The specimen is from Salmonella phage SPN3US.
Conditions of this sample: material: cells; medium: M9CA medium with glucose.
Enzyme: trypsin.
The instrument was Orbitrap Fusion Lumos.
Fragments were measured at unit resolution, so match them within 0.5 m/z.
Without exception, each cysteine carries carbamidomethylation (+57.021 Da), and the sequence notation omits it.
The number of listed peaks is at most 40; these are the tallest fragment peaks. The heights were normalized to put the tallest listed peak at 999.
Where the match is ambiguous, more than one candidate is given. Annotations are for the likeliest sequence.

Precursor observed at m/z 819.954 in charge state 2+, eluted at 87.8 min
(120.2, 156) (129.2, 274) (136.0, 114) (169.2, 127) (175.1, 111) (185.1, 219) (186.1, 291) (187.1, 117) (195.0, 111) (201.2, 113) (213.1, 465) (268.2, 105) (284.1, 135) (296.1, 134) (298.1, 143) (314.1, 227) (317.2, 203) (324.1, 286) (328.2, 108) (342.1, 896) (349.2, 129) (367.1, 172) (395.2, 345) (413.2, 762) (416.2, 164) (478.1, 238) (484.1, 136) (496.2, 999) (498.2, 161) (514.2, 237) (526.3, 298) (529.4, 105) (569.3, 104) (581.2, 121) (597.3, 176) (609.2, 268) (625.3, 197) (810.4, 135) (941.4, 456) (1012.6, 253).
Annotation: 175.1 y(1), 514.2 y(4), 941.4 y(8), 581.2 y(10)^2+, 478.1 b(4), 1012.6 b(9), 496.2 y(4)-H2O, 609.2 y(5)-H2O, 136.0 immonium Y
Sequences that fit:
- LHLNYGNLSIPLER 90%
Matched intensity: 29%
Organism: Salmonella phage
Order not shown by the fragments: L1-N4, Y5-G6, N7-S9, P11-E13